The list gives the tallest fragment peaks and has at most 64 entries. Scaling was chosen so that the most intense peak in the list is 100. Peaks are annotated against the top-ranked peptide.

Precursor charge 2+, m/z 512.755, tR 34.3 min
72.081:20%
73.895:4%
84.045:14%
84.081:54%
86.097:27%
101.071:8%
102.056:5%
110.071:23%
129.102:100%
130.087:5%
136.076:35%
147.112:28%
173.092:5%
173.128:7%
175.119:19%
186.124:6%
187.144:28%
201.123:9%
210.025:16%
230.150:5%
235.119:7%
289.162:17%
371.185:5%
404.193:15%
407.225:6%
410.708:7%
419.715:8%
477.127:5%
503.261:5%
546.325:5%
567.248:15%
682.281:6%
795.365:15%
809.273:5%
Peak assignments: [(175.119, "y1"), (289.162, "y3"), (404.193, "y4"), (567.248, "y5"), (682.281, "y6"), (795.365, "y7"), (230.150, "b2"), (84.081, "immonium K-NH3"), (86.097, "immonium L/I"), (136.076, "immonium Y")]
Top candidate: TKLDYN[+0.9840]GGR
Certainty: high, 98%
Also possible: none found
Mods: deamidation on N6 | Formula: C43H69N13O16 | Share of listed intensity explained: 38% | Backbone bonds with an ion: 6 of 8 | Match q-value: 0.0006 | Measured neutral mass: 1023.495 Da | Stretches of unproven order: T1-K2

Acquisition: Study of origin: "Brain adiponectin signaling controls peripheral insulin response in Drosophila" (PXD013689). The sample comes from Drosophila melanogaster. The sample: material: whole larvae lysate; extract: anti-Myc immunoprecipitation. The proteins underwent trypsin digestion. MS/MS acquired on Q Exactive.